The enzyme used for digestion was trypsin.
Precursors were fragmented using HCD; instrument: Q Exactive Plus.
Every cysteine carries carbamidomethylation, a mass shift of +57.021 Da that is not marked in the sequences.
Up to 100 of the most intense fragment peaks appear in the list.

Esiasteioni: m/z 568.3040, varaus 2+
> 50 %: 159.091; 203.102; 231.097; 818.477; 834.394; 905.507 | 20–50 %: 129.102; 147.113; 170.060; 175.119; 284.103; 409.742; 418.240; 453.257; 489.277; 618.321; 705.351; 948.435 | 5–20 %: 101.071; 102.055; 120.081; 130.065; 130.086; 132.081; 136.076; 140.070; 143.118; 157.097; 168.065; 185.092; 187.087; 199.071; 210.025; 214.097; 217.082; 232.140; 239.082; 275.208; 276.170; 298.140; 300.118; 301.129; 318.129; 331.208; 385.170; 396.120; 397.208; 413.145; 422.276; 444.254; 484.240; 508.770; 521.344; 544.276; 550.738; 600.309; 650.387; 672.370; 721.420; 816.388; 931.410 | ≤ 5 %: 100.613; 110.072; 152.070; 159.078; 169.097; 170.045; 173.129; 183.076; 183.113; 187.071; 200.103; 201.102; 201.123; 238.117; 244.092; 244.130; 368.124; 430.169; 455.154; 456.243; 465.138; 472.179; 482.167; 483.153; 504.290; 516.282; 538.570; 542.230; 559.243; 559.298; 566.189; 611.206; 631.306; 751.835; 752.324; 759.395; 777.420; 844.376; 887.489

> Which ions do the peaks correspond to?
- 102.06: immonium E
- 120.08: immonium F
- 129.10: y1-H2O
- 130.09: y1-NH3
- 147.11: y1
- 203.10: a2
- 231.10: b2
- 275.21: y2
- 298.14: int(PAE)
- 300.12: b3-H2O
- 318.13: b3
- 385.17: int(ESPA)
- 397.21: int(PAEV)
- 409.74: y7++
- 422.28: y3
- 444.25: y8-H2O++
- 453.26: y8++
- 508.77: y9-H2O++
- 521.34: y4
- 544.28: int(PAEVF)
- 559.30: precursor-H2O++
- 650.39: y5
- 672.37: int(PAEVFK)
- 721.42: y6
- 818.48: y7
- 887.49: y8-H2O
- 905.51: y8

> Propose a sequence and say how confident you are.
TESPAEVFKK [99%]
Probable second peptide in the scan: WNESEASVGR, 2+, precursor 567.76. Ions: y1 175.12, y2 232.14, b2 301.13, y3 331.21, y4 418.24, b3 430.17, y5 489.28, y6 618.32, y7 705.35, y8 834.39, y9 948.44